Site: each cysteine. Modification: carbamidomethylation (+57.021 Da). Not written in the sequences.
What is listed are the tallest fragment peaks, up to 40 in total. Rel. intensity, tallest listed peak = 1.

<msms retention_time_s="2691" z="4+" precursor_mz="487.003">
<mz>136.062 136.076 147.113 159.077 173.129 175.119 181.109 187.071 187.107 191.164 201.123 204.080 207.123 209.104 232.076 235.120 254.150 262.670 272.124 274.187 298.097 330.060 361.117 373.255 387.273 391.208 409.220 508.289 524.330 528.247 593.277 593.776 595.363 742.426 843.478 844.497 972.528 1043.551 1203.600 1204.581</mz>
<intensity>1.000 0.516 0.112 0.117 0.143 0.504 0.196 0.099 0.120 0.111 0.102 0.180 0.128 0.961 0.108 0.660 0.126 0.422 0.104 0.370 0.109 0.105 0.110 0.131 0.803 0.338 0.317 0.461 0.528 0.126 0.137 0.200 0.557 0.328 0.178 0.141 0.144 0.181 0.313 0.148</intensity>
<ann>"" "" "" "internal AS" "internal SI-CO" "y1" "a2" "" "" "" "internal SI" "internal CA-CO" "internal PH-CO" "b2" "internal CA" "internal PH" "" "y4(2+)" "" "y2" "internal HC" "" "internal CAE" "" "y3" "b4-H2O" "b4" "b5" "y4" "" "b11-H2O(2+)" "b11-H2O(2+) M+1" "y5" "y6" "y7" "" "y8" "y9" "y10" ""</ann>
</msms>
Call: HASIVPHCAETFAHLVR
Confidence: 99%
Mods: only the fixed ones
Matched intensity: 75%
Precursor neutral mass: 1943.983 Da

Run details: Material from Klebsiella pneumoniae was analysed. Recorded for this sample: extract: phosphopeptide enrichment. Digest: trypsin. Data were collected on TripleTOF 5600.